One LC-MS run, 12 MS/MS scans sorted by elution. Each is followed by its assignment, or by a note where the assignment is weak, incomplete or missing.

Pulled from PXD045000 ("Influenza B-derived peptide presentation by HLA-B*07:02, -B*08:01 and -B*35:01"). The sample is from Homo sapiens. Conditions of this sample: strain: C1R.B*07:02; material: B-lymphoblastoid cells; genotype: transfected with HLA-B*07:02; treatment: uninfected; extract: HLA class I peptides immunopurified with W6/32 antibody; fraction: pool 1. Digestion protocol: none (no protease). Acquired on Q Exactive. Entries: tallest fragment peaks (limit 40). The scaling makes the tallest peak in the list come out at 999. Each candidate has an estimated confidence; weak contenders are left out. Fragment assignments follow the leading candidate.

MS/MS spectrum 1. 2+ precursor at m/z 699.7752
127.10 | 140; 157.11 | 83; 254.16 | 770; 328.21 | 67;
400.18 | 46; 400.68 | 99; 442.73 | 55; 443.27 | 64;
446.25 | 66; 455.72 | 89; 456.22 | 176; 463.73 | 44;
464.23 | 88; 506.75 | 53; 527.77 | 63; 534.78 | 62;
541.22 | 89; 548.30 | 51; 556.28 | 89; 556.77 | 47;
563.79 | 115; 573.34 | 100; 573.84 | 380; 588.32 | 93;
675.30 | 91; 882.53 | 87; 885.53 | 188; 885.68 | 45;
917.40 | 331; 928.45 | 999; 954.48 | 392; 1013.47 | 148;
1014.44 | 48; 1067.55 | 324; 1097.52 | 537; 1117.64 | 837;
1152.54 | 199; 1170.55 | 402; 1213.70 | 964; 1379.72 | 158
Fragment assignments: -
Match: no reliable match

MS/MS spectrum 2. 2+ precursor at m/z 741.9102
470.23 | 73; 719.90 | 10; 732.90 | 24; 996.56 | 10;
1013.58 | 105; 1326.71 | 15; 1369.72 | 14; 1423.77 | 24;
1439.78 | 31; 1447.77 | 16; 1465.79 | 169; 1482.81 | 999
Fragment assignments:
y10 1013.58
y13 +PTD 1326.71
b4 470.23
y10-NH3 996.56
parent-H2O++ 732.90
parent 1482.81
Match: RPTDPRRGAVSSAL [60%]

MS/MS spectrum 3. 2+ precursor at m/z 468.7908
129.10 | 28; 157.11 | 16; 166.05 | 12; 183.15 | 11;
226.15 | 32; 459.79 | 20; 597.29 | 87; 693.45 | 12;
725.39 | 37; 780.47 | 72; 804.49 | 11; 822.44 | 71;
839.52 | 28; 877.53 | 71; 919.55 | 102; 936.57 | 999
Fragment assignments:
y8 780.47
b6 693.45
b8-NH3 804.49
parent-H2O++ 459.79
parent 936.57
Match: RPLGIRAGP [90%]
Elemental formula: C41H73N15O10; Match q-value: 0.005; Protein: Adipocyte plasma membrane-associated protein (APMAP, Q9HDC9); Position in protein: 151-159; Residues whose order the peaks leave open: P2-R6, A7-P9

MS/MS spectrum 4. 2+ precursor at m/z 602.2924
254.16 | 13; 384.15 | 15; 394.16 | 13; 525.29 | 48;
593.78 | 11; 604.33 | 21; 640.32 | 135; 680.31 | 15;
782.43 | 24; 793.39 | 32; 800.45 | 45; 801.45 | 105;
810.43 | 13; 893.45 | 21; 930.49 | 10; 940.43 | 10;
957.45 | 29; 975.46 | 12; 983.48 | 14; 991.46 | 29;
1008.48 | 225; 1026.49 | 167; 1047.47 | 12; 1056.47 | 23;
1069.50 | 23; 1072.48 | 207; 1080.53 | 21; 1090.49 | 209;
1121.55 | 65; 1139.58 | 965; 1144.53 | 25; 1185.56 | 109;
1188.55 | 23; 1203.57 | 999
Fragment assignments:
y3 +M[Oxidation]DL 394.16
y9 1047.47
b2 +RP 254.16
b4 +RD 525.29
b5 +D 640.32
b8 +GLM[Oxidation] 957.45
b9 +D 1072.48
y9-CH4SO 983.48
b6-NH3 680.31
b7-NH3 793.39
b8-CH4SO 893.45
b8-NH3 940.43
b9-CH4SO 1008.48
parent-NH3++ 593.78
parent 1203.57
Match: RPRDDGLM[Oxidation]DL [90%]
Elemental formula: C48H82N16O18S; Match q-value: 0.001; Protein: C-myc promoter-binding protein (DENND4A, Q7Z401); Position in protein: 533-542; Residues whose order the peaks leave open: R3-D4, G6-L7

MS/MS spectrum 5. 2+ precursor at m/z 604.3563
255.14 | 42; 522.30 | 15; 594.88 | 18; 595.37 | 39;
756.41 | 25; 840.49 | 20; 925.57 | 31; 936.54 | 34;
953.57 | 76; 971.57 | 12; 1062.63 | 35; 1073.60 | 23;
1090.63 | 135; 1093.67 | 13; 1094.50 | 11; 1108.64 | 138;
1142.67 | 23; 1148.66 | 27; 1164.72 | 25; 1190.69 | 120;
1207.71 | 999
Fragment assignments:
y2 +HV 255.14
b7 840.49
b8 +I 953.57
b9 +H 1090.63
b8-NH3 936.54
b9-NH3 1073.60
a8 925.57
a9 1062.63
parent 1207.71
Match: RPRSVPFIHV [90%]
Elemental formula: C56H90N18O12; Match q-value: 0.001; Protein: Leucine-rich repeat and calponin homology domain-containing protein 4 (LRCH4, O75427); Position in protein: 578-587; Residues whose order the peaks leave open: R1-F7

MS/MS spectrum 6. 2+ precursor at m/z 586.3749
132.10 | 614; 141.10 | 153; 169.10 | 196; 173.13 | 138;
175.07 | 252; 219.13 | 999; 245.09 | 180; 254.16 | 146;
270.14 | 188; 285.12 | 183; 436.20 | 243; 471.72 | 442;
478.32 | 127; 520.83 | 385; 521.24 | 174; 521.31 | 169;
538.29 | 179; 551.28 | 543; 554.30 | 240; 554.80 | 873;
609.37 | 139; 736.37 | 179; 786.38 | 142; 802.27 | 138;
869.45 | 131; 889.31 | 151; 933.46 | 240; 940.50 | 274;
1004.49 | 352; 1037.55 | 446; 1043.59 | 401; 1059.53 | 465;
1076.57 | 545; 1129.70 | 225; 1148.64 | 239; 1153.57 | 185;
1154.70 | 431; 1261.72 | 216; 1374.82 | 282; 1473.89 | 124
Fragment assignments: -
Match: no peptide assigned

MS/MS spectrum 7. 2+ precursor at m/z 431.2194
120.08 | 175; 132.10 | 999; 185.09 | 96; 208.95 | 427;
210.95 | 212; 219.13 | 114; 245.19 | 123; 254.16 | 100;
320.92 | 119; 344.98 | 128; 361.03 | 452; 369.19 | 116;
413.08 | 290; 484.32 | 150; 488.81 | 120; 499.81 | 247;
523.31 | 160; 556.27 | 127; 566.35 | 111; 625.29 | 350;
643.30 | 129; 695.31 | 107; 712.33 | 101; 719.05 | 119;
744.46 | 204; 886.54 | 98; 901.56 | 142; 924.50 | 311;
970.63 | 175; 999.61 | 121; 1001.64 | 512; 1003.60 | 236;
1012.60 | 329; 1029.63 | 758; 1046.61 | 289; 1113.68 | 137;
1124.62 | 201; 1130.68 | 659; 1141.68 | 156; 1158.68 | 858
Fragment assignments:
y1 +I 132.10
y2 +S 219.13
b2 +SP 185.09
b6 556.27
b7 +S 643.30
b7-H2O 625.29
b8-H2O 712.33
Match: SPSLGNSSI [85%]
Elemental formula: C35H60N10O15; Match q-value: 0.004; Protein: Nuclear pore complex protein Nup153 (NUP153, P49790); Position in protein: 240-248; Residues whose order the peaks leave open: S1-P2, S3-N6

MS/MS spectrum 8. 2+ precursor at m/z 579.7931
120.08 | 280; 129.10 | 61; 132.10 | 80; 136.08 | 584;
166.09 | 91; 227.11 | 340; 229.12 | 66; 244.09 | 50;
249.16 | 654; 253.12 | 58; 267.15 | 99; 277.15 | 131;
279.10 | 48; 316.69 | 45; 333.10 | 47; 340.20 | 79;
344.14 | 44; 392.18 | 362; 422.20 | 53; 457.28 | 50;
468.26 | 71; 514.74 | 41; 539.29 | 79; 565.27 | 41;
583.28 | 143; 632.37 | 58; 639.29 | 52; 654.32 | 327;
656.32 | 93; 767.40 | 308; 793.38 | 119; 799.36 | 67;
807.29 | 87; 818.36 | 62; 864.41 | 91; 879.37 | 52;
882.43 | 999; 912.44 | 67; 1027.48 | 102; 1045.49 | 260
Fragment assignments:
y2 +HA 227.11
y3 +L 340.20
y4 +Q 468.26
y5 +D 583.28
y6 +A 654.32
y7 +L 767.40
y8 +D 882.43
y9 +Y 1045.49
b2 +LY 277.15
b3 +D 392.18
y5-H2O 565.27
y9-H2O 1027.48
a2 249.16
DL internal 229.12
DQ internal 244.09
imm. Y 136.08
Match: LYDLADQLHA [99%]
Elemental formula: C52H79N13O17; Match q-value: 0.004; Protein: Electron transfer flavoprotein subunit alpha, mitochondrial (ETFA, P13804); Position in protein: 234-243; Residues whose order the peaks leave open: H9-A10

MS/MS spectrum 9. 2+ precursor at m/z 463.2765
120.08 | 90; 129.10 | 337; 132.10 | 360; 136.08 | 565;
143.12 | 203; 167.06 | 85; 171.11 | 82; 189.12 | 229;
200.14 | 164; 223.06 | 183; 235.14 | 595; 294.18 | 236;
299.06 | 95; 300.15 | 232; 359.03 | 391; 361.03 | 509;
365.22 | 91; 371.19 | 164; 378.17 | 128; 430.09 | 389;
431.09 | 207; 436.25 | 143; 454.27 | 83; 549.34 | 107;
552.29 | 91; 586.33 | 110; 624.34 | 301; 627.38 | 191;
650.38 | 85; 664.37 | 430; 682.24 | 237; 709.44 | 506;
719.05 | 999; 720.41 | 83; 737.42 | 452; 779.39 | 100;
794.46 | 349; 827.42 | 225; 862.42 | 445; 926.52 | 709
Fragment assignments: -
Match: no confident match

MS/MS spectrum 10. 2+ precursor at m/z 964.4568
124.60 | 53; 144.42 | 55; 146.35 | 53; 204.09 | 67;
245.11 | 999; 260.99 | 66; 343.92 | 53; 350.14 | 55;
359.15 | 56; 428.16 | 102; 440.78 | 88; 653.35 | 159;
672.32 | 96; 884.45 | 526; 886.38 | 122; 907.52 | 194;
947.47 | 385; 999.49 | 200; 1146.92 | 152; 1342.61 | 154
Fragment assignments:
y2 +PE 245.11
y3 +N 359.15
b8 886.38
b9 +L 999.49
b12 +TNQ 1342.61
Match: LPEIM[Oxidation]NDGLTNQINNPE [90%]
Elemental formula: C80H130N22O31S; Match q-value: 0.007; Protein: Glypican-6 (GPC6, Q9Y625); Position in protein: 432-448; Residues whose order the peaks leave open: L1-G8, T10-Q12, I13-N14, P16-E17

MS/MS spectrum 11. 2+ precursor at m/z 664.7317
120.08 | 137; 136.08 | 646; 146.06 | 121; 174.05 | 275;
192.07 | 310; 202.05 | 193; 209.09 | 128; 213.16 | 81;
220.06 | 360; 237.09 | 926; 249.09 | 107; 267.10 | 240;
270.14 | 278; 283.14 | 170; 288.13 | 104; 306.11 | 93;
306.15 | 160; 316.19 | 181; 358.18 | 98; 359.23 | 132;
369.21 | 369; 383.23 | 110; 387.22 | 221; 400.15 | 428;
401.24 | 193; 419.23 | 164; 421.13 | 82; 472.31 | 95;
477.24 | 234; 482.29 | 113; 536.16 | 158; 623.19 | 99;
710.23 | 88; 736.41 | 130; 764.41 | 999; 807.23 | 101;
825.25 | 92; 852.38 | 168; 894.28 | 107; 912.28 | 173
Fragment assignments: -
Match: no confident match

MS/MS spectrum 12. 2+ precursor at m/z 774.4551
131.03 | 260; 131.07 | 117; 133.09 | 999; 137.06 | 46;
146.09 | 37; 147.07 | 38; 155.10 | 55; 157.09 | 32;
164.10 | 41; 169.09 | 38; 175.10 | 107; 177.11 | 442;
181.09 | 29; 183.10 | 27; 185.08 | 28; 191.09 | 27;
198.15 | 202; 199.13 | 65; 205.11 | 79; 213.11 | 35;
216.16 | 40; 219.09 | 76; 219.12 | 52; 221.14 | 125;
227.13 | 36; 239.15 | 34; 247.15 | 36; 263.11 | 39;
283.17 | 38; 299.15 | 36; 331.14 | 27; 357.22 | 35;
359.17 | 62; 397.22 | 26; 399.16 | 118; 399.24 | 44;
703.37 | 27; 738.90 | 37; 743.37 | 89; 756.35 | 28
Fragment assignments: -
Match: none found